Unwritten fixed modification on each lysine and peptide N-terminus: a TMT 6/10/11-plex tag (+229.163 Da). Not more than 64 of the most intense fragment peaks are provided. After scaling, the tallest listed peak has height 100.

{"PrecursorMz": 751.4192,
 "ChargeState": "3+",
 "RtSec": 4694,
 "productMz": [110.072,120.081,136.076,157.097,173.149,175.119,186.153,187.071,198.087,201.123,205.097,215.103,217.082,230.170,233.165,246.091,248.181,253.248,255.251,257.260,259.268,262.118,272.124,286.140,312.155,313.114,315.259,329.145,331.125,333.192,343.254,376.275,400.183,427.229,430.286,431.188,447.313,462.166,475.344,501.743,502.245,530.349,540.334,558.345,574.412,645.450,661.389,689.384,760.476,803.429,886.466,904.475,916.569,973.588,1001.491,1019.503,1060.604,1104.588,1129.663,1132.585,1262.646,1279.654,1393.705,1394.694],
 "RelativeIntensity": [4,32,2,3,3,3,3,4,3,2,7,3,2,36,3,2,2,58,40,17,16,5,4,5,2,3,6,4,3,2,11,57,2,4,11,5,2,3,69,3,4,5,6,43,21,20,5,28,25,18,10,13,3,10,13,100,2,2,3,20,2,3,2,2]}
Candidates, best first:
- LSQMNTDLFGGVDAVVK: very high
PTMs: only the fixed ones
Formula: C94[13C]8H168N22[15N]2O30S
Monoisotopic mass: 2251.2288 Da
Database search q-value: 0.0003
Neutral mass: 2251.236 Da
Peak assignments:
120.081	imm. F
157.097	internal GV
187.071	internal DA
205.097	internal FG
215.103	internal VD
217.082	internal TD
230.170	cleaved tag
246.091	internal MN
262.118	internal FGG
272.124	internal GVD
286.140	internal VDA
313.114	internal NTD-H2O
315.259	a1
329.145	internal GGVD
331.125	internal NTD
343.254	b1
376.275	y1
430.286	b2
462.166	internal MNTD
475.344	y2
530.349	a3
540.334	b3-H2O
558.345	b3
574.412	y3
645.450	y4
661.389	a4
689.384	b4
760.476	y5
803.429	b5
886.466	b6-H2O
904.475	b6
916.569	y7
973.588	y8
1001.491	b7-H2O
1019.503	b7
1104.588	a8
1132.585	b8
1279.654	b9
1393.705	b11

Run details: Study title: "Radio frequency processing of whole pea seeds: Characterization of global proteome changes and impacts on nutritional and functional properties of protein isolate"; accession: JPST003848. The material is from Lathyrus oleraceus subsp. oleraceus. Conditions of this sample: material: seed protein isolate. Digestion of the proteins employed trypsin. Acquisition instrument: Q Exactive.